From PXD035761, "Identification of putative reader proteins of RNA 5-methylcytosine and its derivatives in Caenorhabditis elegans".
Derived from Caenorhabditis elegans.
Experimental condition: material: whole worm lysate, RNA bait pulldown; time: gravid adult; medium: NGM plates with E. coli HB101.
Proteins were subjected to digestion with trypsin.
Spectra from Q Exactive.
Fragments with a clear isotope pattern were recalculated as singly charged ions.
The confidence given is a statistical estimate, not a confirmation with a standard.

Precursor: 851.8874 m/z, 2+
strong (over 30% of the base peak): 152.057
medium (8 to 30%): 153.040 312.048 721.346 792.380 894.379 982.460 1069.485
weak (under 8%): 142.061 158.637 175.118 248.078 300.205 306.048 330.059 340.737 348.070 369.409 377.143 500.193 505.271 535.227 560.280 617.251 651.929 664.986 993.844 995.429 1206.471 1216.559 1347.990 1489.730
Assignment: LDSGNFSW[+3.9949]ASEQTTR
Chance of being right: 0.90
Chemical formula: C71H107N21O28; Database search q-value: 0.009; From protein: Small ribosomal subunit protein eS8 (rps-8, P48156); Protein's organism: Caenorhabditis elegans; Neutral mass: 1701.760 Da; Residues the ladder does not order: L1-N5, S10-E11, Q12-T14
Matched peaks:
y1: 175.118
y4: 505.271
y6: 721.346
y7: 792.380
y8: 982.460
y9: 1069.485
y10: 1216.559
b6-NH3: 617.251